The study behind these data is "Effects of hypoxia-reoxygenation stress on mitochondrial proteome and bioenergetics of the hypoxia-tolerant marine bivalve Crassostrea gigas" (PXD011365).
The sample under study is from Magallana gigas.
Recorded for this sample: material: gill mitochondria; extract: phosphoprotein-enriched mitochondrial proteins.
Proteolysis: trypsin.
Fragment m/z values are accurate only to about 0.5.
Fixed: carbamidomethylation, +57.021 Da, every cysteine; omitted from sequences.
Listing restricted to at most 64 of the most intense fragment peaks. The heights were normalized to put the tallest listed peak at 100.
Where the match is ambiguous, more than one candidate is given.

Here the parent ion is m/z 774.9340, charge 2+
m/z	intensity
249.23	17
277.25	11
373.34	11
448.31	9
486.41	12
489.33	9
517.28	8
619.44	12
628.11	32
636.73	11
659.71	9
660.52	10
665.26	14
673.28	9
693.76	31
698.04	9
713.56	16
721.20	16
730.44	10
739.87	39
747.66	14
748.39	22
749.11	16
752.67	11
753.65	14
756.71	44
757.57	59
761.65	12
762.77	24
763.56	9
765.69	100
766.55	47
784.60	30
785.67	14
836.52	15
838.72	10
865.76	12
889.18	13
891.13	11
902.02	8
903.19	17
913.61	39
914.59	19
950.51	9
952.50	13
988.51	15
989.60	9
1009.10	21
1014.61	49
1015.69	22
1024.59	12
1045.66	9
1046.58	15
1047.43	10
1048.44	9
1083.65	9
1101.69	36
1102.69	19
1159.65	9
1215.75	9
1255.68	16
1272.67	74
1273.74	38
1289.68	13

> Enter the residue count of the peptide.
The peptide has 14 residues.

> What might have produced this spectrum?
YLGNSTEANLLILK (0.99)

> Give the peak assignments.
a2 = 249.23, b2 = 277.25, y3 = 373.34, b4 = 448.31, y4 = 486.41, b5-H2O = 517.28, y13 2+ = 693.76, y6 = 713.56, b7-NH3 = 748.39, parent-H2O 2+ = 765.69, y7 = 784.60, y7 iso1 = 785.67, b8 = 836.52, y8 = 913.61, y8 iso1 = 914.59, b9 = 950.51, y9 = 1014.61, y9 iso1 = 1015.69, b10-NH3 = 1046.58, b10-NH3 iso1 = 1047.43, y10-H2O = 1083.65, y10 = 1101.69, y10 iso1 = 1102.69, b11-NH3 = 1159.65, y11 = 1215.75, y12 = 1272.67, y12 iso1 = 1273.74, b12 = 1289.68

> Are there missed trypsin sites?
Zero.